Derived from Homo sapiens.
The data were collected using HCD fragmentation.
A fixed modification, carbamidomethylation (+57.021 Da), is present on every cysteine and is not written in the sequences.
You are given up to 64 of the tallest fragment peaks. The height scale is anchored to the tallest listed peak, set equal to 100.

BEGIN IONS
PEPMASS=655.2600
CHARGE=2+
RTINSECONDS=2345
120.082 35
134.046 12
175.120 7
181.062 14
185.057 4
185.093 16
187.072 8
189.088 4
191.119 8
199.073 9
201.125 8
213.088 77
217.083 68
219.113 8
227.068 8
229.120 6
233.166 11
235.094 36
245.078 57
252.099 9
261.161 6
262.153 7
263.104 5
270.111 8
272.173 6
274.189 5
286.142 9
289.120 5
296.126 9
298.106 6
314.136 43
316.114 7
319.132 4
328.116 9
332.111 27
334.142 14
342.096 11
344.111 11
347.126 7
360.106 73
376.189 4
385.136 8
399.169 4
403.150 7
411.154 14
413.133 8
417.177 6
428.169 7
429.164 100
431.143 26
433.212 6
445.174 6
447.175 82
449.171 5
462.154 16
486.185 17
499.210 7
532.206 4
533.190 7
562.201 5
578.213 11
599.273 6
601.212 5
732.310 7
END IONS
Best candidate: DEDAFLGDPDTD 0.99
Modified residues: none; Formula: C54H76N12O26; Monoisotopic mass: 1308.4994 Da; Precursor error: +4.6 ppm; Bond coverage: 8 of 11; Protein: Glutathione hydrolase 7 (GGT7, Q9UJ14); Species: Homo sapiens; Observed mass: 1308.505 Da; Order taken from the database: D1-E2, L6-G7, P9-D10
Annotation: immonium F = 120.082 | y1 = 134.046 | internal DP-CO = 185.093 | internal DA = 187.072 | internal AF-CO = 191.119 | internal DP = 213.088 | a2 = 217.083 | internal AF = 219.113 | b2-H2O = 227.068 | internal FL-CO = 233.166 | y2 = 235.094 | b2 = 245.078 | internal FL = 261.161 | internal GDP = 270.111 | internal LGD = 286.142 | internal PDT-H2O = 296.126 | internal EDA-H2O = 298.106 | internal PDT = 314.136 | internal EDA = 316.114 | internal DPD = 328.116 | a3 = 332.111 | internal DAF = 334.142 | b3-H2O = 342.096 | b3 = 360.106 | internal GDPD = 385.136 | a4 = 403.150 | b4-H2O = 413.133 | y4-H2O = 429.164 | b4 = 431.143 | internal FLGD = 433.212 | y4 = 447.175 | y5 = 562.201 | b5 = 578.213 | y6-H2O = 601.212 | y7 = 732.310